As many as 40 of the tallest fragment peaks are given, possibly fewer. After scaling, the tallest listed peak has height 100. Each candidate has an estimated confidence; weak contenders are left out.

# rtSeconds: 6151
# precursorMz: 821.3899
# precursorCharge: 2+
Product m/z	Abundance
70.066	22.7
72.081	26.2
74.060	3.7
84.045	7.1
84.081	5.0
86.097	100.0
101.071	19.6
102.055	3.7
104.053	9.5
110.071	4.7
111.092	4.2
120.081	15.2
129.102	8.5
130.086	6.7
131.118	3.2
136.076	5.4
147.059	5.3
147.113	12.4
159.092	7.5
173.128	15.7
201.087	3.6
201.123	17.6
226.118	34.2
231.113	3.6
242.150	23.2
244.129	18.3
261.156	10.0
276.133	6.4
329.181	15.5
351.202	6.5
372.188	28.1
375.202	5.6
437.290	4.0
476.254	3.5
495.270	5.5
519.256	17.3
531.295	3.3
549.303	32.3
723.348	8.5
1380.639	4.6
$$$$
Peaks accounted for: immonium P = 70.066; immonium V = 72.081; immonium T = 74.060; immonium Q-NH3 = 84.045; immonium K-NH3 = 84.081; immonium L/I = 86.097; immonium Q = 101.071; immonium F = 120.081; y1-H2O = 129.102; y1-NH3 = 130.086; y1 = 147.113; immonium W = 159.092; b2-H2O = 226.118; internal IQ = 242.150; b2 = 244.129; internal QF = 276.133; y3 = 351.202; b3 = 372.188; internal QFV = 375.202; b4 = 519.256; y5-H2O = 531.295; y5 = 549.303; y6 = 723.348; y11-H2O = 1380.639
Candidate: (carb)-SIQFVDWC(pam)PTGFK [90%]
Mods: carbamylation on the N-terminus and propionamide on C8 | Theoretical neutral mass: 1640.7657 Da | Explained intensity: 79% | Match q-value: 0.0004

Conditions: The sample comes from Homo sapiens. Recorded for this sample: strain: SH-SY5Y; material: cell lysate tryptic digest (pooled, untreated cells); treatment: none (unconverted control digest); dose: none. The proteins underwent trypsin digestion. The instrument used was Q Exactive.